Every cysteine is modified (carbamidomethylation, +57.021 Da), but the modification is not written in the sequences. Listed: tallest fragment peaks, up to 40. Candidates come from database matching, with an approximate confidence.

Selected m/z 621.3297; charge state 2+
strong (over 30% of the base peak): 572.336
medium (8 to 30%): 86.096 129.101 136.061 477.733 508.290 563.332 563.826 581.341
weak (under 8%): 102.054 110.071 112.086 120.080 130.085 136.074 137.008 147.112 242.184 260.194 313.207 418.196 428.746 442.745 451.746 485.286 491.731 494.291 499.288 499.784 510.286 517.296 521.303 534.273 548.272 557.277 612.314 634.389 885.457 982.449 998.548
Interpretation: RRQS[Phospho]LGGFLK
Match confidence: 99%
Share of listed intensity explained: 67%
Protein: Breast carcinoma-amplified sequence 1 homolog (Bcas1, Q3ZB98)
Species: Rattus norvegicus
Measured neutral mass: 1240.645 Da
Order taken from the database: Q3-S4
Interpreted peaks: immonium L/I at 86.096, immonium R-NH3 at 112.086, immonium F at 120.080, y1-H2O at 129.101, y1-NH3 at 130.085, y1 at 147.112, y2-H2O at 242.184, y2 at 260.194, b2 at 313.207, b7²⁺ at 418.196, b8-H3PO4²⁺ at 442.745, b8²⁺ at 491.731, y9-H3PO4²⁺ at 494.291, b9-H3PO4²⁺ at 499.288, b4-H3PO4 at 510.286, y5 at 521.303, y9-H2O²⁺ at 534.273, b9²⁺ at 548.272, p-H3PO4²⁺ at 572.336, p-H2O²⁺ at 612.314, y6 at 634.389, b8 at 982.449

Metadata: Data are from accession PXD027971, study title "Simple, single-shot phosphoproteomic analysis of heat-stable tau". Species in the dataset: Macaca mulatta and Rattus norvegicus. Enzyme used for proteolysis: trypsin. The instrument used was Q Exactive.